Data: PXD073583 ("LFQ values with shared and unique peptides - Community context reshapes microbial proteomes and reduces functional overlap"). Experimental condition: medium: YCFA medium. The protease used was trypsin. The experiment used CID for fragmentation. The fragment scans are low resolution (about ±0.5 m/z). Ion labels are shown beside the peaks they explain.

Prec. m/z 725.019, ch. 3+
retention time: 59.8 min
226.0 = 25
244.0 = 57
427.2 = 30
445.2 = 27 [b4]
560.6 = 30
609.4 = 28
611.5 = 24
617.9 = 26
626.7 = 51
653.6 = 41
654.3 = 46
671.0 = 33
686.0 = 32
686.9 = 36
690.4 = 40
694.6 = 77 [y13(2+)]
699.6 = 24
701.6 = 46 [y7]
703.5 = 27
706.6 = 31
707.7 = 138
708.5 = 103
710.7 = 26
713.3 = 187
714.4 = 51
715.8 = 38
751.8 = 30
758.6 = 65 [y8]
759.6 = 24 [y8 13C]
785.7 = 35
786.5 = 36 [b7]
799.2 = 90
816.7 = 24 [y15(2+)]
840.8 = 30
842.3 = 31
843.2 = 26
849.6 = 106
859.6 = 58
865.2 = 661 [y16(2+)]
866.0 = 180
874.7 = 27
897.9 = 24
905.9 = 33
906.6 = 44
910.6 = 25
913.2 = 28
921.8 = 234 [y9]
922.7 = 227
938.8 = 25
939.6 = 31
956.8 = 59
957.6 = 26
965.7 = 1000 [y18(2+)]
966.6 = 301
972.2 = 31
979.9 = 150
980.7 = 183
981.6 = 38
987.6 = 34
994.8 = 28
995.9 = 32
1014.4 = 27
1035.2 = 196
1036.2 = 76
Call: NESNPEDEHSLYGAIVTGIK (99%)
Mods: none; Formula: C93H145N25O35; Cleavages seen: 7 of 19; Protein match: GDSL-like Lipase/Acylhydrolase (SAMN02745229_01651, A0A1M5YQJ5); Residues: 232-251; Observed mass: 2172.035 Da